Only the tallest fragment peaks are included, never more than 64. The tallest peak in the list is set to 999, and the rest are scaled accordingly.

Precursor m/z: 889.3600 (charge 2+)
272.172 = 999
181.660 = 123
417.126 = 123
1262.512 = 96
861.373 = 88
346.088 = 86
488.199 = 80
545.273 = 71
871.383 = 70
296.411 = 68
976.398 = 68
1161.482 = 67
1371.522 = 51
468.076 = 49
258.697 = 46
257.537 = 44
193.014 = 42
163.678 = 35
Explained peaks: 272.172 [y2], 346.088 [internal-DDD], 417.126 [b4], 545.273 [y5], 861.373 [y9], 976.398 [y10], 1161.482 [y12], 1262.512 [y13]
Peptide call: ADDDVTGQDGSGDGTDPR
Confidence: 0.90
Not ruled out: n/a
Modified residues: none | Monoisotopic mass: 1776.7034 Da | Error: +1.1 ppm | Matched intensity: 72% | Cleavages seen: 7 of 17 | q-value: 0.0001 | Neutral mass: 1776.705 Da

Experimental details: This one is from Mycobacterium tuberculosis H37Rv. The digesting enzyme was trypsin. MS/MS acquired on Orbitrap Eclipse.